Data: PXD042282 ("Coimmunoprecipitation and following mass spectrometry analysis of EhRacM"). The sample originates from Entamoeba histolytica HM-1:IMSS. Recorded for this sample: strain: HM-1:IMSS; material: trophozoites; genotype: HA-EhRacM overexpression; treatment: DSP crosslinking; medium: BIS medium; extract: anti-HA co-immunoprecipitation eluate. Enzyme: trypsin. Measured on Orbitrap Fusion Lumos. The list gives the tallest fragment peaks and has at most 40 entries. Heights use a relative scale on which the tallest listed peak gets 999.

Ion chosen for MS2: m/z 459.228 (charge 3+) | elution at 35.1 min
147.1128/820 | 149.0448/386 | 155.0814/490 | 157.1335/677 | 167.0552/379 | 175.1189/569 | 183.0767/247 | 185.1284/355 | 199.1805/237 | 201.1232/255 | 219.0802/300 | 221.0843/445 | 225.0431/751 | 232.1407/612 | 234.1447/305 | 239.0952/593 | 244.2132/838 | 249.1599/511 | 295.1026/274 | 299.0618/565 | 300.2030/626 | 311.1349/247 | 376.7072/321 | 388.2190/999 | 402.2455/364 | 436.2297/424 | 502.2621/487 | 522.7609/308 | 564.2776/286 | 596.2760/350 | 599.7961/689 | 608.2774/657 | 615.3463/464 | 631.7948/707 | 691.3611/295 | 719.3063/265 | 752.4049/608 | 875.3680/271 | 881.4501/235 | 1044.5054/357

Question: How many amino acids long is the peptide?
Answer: 12 amino acid residues.

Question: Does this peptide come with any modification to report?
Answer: Yes, it bears oxidation on M3.

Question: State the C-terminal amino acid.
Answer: Lysine, written K.

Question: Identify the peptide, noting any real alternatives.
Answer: IAM[Oxidation]YEHLNPGSK
Match probability: 0.99

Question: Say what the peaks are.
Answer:
388.2190	y(4)
147.1128	y(1)
631.7948	y(11)++
599.7961	y(11)-CH4SO++
157.1335	a(2)
752.4049	y(7)
502.2621	y(5)
615.3463	y(6)
1044.5054	y(9)
185.1284	b(2)
596.2760	y(10)++
376.7072	y(7)++
522.7609	y(9)++
234.1447	y(2)
564.2776	y(10)-CH4SO++
881.4501	y(8)